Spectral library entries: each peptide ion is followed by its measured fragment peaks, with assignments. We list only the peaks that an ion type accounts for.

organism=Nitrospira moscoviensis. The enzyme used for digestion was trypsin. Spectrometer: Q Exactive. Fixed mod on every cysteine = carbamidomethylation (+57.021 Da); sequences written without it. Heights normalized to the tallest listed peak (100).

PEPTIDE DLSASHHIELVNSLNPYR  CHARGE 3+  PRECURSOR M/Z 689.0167
175.118 28 y1
201.123 100 a2
229.118 19 b2
435.232 18 y3
495.734 35 b9 2+
549.279 21 y4
552.277 18 b10 2+
720.341 14 a7
748.331 20 b7
749.389 18 y6
750.375 12 b14-NH3 2+
863.429 47 y7
990.459 17 b9
1204.619 13 y10
Assignment confidence: 99%

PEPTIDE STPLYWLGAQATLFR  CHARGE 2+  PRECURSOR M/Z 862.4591
120.081 36 imm F
136.074 29 imm Y
159.090 16 imm W
175.117 30 y1
183.149 67 internal PL-CO
187.143 8 internal TL-CO
211.143 100 internal PL
215.138 10 internal TL
261.159 10 internal LF
268.128 23 b3-H2O
322.152 13 internal YW-CO
322.187 7 y2
350.148 17 internal YW
374.206 47 internal PLY
381.213 9 b4-H2O
536.310 12 y4
560.281 12 internal PLYW
590.332 11 y5-NH3
607.355 18 y5
806.457 14 y7
976.552 68 y9
1162.630 98 y10
1325.688 43 y11
Assignment confidence: 99%

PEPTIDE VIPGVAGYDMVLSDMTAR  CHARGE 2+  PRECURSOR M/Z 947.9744
136.074 23 imm Y
155.081 100 internal PG
171.112 20 internal VA
175.118 33 y1
185.164 32 a2
228.134 15 internal GVA
254.148 87 internal PGV
325.186 44 internal PGVA
478.242 40 y4
593.272 15 y5
680.303 32 y6
793.384 55 y7
841.899 22 y16 2+
892.445 28 y8
1023.496 43 y9
1138.525 50 y10
1301.588 30 y11
1358.582 76 y12
1429.636 57 y13
Assignment confidence: 99%

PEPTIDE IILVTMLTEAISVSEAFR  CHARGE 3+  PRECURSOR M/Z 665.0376
175.118 34 y1
199.180 66 a2
201.122 15 internal VT
227.174 64 b2
302.135 11 internal TEA
340.258 20 b3
393.222 19 y3
522.265 12 y4
609.296 73 y5
708.367 36 y6
795.394 100 y7
908.486 26 y8
979.516 14 y9
1108.557 17 y10
1209.604 21 y11
Assignment confidence: 99%

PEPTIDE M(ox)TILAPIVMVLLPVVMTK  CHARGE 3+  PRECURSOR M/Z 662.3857
249.088 29 b2
296.195 58 internal PVV
310.212 33 internal PIV
379.199 41 y3
478.269 35 y4
528.284 34 b5-H2O
546.296 35 b5
674.387 100 y6
756.429 31 b7
787.472 28 y7
855.489 41 b8
900.553 21 y8
Assignment confidence: 90%